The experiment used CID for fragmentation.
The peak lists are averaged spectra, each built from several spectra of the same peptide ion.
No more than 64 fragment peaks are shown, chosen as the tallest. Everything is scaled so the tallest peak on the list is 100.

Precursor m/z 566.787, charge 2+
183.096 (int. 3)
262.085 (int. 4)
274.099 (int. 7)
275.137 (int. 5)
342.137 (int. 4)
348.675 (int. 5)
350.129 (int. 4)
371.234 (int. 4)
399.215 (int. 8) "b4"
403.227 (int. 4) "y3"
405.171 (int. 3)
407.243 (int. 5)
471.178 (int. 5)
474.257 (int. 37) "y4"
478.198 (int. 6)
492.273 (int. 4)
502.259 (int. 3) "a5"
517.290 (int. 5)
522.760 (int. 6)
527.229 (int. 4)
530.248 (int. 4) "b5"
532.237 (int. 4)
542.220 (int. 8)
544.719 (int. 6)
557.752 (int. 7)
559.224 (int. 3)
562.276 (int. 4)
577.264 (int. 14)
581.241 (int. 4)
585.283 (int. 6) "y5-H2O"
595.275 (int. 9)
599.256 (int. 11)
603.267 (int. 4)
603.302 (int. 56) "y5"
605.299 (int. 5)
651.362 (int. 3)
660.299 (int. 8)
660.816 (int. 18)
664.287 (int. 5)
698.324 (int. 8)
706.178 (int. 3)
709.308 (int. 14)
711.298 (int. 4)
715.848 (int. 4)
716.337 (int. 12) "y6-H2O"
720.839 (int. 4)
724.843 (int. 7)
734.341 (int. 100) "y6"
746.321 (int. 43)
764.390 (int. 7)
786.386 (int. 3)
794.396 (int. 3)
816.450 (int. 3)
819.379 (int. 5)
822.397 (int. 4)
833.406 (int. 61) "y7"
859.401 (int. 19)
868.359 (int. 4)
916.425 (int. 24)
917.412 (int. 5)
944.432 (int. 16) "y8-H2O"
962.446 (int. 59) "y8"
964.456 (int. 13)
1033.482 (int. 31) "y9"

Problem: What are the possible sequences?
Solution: VAEVMEAIDR, probability 99%

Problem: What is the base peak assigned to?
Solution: That's y6 at m/z 734.341, in other words the last 6 residues (MEAIDR), charge 1+.

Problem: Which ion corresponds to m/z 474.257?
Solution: The signal at m/z 474.257 is annotated y4: the last 4 residues (AIDR), charge 1+.